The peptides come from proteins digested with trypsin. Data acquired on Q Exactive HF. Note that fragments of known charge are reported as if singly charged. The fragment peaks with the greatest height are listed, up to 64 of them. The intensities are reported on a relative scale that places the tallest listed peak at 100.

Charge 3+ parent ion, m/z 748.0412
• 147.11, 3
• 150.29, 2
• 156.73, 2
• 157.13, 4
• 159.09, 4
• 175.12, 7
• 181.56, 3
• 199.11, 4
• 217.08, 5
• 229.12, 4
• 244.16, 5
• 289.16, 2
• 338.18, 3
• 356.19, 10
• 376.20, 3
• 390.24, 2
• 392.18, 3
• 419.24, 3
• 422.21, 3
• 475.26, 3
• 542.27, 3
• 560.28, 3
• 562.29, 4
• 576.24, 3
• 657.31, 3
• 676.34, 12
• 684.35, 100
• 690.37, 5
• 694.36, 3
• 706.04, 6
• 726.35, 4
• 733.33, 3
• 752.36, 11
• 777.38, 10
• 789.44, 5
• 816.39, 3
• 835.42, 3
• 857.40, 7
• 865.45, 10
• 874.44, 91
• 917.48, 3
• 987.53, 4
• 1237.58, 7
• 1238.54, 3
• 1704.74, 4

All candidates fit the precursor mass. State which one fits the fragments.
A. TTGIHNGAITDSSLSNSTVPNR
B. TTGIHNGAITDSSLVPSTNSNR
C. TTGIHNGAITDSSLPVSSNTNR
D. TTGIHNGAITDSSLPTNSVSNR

Option D.

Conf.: 99%
What each peak is:
175.12,y1
199.11,internal-PT
217.08,internal-TD
289.16,y2
356.19,internal-NGAI
376.20,y3
422.21,internal-GIHN
475.26,y4
562.29,y5
676.34,y6
752.36,b8
777.38,y7
857.40,y8-17
865.45,b9
874.44,y8
987.53,y9
1237.58,b13-18
1238.54,b13-17